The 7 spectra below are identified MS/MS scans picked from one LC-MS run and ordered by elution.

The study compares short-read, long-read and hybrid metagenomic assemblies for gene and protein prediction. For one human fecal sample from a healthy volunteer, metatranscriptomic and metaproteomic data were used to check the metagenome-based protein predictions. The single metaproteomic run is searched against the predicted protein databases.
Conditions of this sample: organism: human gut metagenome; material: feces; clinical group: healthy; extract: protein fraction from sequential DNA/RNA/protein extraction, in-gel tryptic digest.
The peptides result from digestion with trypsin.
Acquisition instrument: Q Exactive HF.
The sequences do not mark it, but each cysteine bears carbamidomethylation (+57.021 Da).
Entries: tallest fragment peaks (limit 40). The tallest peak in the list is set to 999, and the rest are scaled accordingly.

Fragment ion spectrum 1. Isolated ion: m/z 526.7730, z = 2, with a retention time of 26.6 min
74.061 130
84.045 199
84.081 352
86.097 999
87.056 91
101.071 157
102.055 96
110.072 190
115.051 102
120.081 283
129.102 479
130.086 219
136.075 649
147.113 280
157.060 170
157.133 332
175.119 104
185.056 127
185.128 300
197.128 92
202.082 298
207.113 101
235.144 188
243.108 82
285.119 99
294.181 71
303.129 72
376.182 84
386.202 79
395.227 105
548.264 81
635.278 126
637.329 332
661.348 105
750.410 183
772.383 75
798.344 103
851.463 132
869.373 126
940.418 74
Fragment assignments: 147.11 = y1 +K; 294.18 = y2 +F; 395.23 = y3 +T; 637.33 = y5 +NQ; 750.41 = y6 +L; 851.46 = y7 +T; 202.08 = b2 +SN; 303.13 = b3 +T; 129.10 = y1-H2O; 130.09 = y1-NH3; 185.06 = b2-NH3; 285.12 = b3-H2O; 243.11 = int(NQ); 74.06 = imm(T); 84.05 = imm(Q-NH3); 84.08 = imm(K-NH3); 86.10 = imm(L/I); 87.06 = imm(N); 101.07 = imm(Q); 120.08 = imm(F)
Peptide: SNTLNQTFK [0.99]
Monoisotopic mass: 1051.5298 Da; Precursor error: +1.5 ppm; Cleavages seen: 6 of 8; Precursor neutral mass: 1051.531 Da
Likely also present: LAAYCVNDK [z=2] - 185.13 = b2; 376.18 = y3; 635.28 = y5; 798.34 = y6; 940.42 = y8

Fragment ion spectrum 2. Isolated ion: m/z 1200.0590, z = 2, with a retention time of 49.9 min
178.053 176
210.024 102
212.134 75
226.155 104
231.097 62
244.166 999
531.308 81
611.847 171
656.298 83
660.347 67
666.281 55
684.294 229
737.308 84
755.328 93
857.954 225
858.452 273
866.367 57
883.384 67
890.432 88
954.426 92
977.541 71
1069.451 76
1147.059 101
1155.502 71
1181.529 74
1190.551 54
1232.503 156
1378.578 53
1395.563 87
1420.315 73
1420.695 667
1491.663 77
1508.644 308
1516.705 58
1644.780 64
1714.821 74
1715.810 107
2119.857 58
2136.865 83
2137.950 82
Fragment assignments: 244.17 = y2 +PK; 531.31 = y5 +SSI; 660.35 = y6 +E; 890.43 = y8 +TE; 1714.82 = y15; 231.10 = b2 +ET; 684.29 = b6; 755.33 = b7 +A; 883.38 = b8 +Q; 954.43 = b9 +A; 1069.45 = b10 +D; 1232.50 = b11 +Y; 1395.56 = b12 +Y; 1508.64 = b13 +I; 226.16 = y2-H2O; 666.28 = b6-H2O; 737.31 = b7-H2O; 866.37 = b8-NH3; 1378.58 = b12-NH3; 1491.66 = b13-NH3; 2137.95 = b19-NH3; 656.30 = a6; 1190.55 = p-H2O++; 1715.81 = y15 isotope
Peptide: ETTTNHAQADYYITEESSIPK as its M+1 isotope [0.90]
Monoisotopic mass: 2397.0972 Da; Cleavages seen: 12 of 20; Precursor neutral mass: 2398.103 Da (M+1 peak)

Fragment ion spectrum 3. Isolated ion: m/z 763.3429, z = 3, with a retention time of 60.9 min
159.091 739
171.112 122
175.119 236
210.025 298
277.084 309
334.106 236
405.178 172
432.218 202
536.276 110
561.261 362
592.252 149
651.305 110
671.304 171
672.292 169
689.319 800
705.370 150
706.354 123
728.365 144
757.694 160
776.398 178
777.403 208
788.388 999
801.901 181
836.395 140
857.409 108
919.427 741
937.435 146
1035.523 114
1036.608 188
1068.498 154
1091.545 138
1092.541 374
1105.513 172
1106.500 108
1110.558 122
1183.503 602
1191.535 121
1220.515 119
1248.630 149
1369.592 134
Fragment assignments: 175.12 = y1 +R; 432.22 = y3 +QE; 561.26 = y4 +E; 689.32 = y5 +Q; 788.39 = y6 +V; 919.43 = y7 +M; 1105.51 = y8 +W; 171.11 = b2 +IG; 536.28 = b5 +EVH; 651.31 = b6 +D; 836.40 = b9 +GGA; 937.44 = b10 +T; 1183.50 = b12 +MD; 592.25 = b12++; 1369.59 = b13 +W; 671.30 = y5-H2O; 672.29 = y5-NH3; 159.09 = imm(W)
Peptide: IGEVHDGGATMDWMVQEQER [0.99]
Monoisotopic mass: 2286.9998 Da; Precursor error: +3.1 ppm; Cleavages seen: 12 of 19; Precursor neutral mass: 2287.007 Da

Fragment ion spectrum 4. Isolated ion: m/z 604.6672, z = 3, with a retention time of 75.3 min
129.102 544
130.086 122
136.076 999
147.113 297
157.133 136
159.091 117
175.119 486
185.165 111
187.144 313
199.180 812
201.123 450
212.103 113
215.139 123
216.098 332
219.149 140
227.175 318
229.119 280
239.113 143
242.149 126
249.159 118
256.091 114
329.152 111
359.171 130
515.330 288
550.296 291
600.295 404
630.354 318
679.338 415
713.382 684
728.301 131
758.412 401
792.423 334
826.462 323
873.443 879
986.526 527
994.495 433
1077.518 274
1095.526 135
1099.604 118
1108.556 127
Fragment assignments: 175.12 = y1 +R; 515.33 = y4 +LNI; 630.35 = y5 +D; 758.41 = y6 +Q; 873.44 = y7 +D; 986.53 = y8 +L; 1099.60 = y9 +I; 600.30 = b6; 713.38 = b7 +L; 826.46 = b8 +I
Peptide: GKDADILILDQDLNIR [0.99]
Monoisotopic mass: 1810.9789 Da; Precursor error: +0.5 ppm; Cleavages seen: 8 of 15; Precursor neutral mass: 1810.980 Da

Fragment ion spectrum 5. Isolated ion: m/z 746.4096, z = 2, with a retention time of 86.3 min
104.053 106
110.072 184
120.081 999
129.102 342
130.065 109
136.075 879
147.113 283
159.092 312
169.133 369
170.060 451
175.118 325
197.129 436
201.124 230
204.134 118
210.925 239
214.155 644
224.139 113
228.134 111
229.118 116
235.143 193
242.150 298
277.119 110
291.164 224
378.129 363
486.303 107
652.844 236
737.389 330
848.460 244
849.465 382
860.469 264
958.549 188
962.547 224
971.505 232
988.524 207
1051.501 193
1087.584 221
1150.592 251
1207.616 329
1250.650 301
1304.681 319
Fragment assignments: 147.11 = y1 +K; 204.13 = y2 +G; 291.16 = y3 +S; 860.47 = y8; 988.52 = y9 +Q; 1087.58 = y10 +V; 1250.65 = y11 +Y; 242.15 = b2 +QI; 129.10 = y1-H2O; 971.51 = y9-NH3; 224.14 = b2-H2O; 214.16 = a2; 737.39 = p-H2O++; 136.08 = imm(Y)
Peptide: QIYVQIIDDLSGK [0.99]
Monoisotopic mass: 1490.7981 Da; Precursor error: +4.4 ppm; Cleavages seen: 7 of 12; Precursor neutral mass: 1490.805 Da

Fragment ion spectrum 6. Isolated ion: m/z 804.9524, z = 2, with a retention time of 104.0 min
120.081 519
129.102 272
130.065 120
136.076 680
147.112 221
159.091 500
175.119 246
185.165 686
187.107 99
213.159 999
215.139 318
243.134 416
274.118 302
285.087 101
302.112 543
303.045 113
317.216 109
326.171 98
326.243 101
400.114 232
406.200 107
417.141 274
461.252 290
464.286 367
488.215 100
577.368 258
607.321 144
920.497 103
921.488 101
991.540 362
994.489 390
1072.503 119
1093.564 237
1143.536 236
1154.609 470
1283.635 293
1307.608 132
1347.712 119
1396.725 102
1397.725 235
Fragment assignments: 147.11 = y1 +K; 317.22 = y3 +GL; 464.29 = y4 +F; 577.37 = y5 +I; 920.50 = y8 +DDI; 991.54 = y9 +A; 1154.61 = y10 +Y; 1283.64 = y11 +E; 1396.73 = y12 +L; 213.16 = b2 +VL; 326.24 = b3 +L; 129.10 = y1-H2O; 185.17 = a2; 215.14 = int(LE-CO); 243.13 = int(LE); 120.08 = imm(F); 136.08 = imm(Y)
Peptide: VLLEYADDIIFGLK [0.90]
Monoisotopic mass: 1607.8811 Da; Precursor error: +5.7 ppm; Cleavages seen: 9 of 13; Precursor neutral mass: 1607.890 Da

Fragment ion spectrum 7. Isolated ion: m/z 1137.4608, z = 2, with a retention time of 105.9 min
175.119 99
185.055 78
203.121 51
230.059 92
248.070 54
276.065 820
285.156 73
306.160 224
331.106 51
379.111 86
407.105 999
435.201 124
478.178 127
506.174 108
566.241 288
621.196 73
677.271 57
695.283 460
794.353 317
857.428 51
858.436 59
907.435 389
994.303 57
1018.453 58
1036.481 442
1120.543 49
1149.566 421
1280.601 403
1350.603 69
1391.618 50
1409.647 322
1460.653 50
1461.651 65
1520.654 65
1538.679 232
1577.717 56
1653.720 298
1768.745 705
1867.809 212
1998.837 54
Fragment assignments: 175.12 = y1 +R; 306.16 = y2 +M; 435.20 = y3 +E; 566.24 = y4 +M; 695.28 = y5 +E; 794.35 = y6 +V; 907.44 = y7 +L; 1036.48 = y8 +E; 1149.57 = y9 +L; 1280.60 = y10 +M; 1409.65 = y11 +E; 1538.68 = y12 +E; 1653.72 = y13 +D; 1768.75 = y14 +D; 1867.81 = y15 +V; 1998.84 = y16 +M; 276.07 = b2 +CD; 407.11 = b3 +M; 506.17 = b4 +V; 621.20 = b5 +D; 994.30 = b8 +DEE; 677.27 = y5-H2O; 248.07 = a2; 379.11 = a3; 478.18 = a4
Peptide: CDMVDDEEMLELVEMEMR [0.99]
Monoisotopic mass: 2272.9030 Da; Precursor error: +1.8 ppm; Cleavages seen: 16 of 17; Precursor neutral mass: 2272.907 Da